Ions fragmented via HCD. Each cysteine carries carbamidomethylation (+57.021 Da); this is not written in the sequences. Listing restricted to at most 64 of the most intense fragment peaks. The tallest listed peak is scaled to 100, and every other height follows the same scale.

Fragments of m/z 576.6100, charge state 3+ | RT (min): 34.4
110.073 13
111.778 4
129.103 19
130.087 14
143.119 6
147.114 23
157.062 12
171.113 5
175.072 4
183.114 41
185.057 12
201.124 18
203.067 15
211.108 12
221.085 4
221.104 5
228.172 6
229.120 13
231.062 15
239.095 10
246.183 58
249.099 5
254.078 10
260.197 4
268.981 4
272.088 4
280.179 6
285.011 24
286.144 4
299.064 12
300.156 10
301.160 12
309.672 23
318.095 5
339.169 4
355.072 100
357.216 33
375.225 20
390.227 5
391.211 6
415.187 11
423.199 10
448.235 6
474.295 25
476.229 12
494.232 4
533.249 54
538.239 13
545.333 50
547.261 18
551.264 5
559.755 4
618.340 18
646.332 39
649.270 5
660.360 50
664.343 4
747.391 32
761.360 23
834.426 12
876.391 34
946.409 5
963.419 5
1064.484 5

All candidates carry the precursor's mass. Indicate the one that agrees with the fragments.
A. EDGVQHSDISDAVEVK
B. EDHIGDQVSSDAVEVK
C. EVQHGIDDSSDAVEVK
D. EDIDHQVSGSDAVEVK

C

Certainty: confident
Assignments:
| m/z | ion |
|---|---|
| 246.183 | y2 |
| 533.249 | b5-H2O |
| 545.333 | y5 |
| 660.360 | y6 |
| 646.332 | b6-H2O |
| 876.391 | b8-H2O |
| 357.216 | y3-H2O |
| 747.391 | y7 |
| 474.295 | y4 |
| 147.114 | y1 |
| 761.360 | b7-H2O |
| 375.225 | y3 |
| 129.103 | y1-H2O |
| 201.124 | a2 |
| 231.062 | int. DD |
| 203.067 | int. DS |
| 130.087 | y1-NH3 |
| 229.120 | b2 |
| 110.073 | imm H |
| 476.229 | b4-H2O |
| 157.062 | int. SS-H2O |
| 211.108 | b2-H2O |
| 185.057 | int. DS-H2O |
| 834.426 | y8 |
| 415.187 | int. DAVE |
| 300.156 | int. AVE |
| 423.199 | int. HGID |
| 228.172 | y2-H2O |
| 143.119 | int. GI-CO |
| 318.095 | int. DDS |
| 171.113 | int. GI |
| 551.264 | b5 |
| 1064.484 | y10 |
| 963.419 | b9-H2O |
| 286.144 | int. GID |
| 339.169 | b3-H2O |
| 175.072 | int. SS |
| 664.343 | b6 |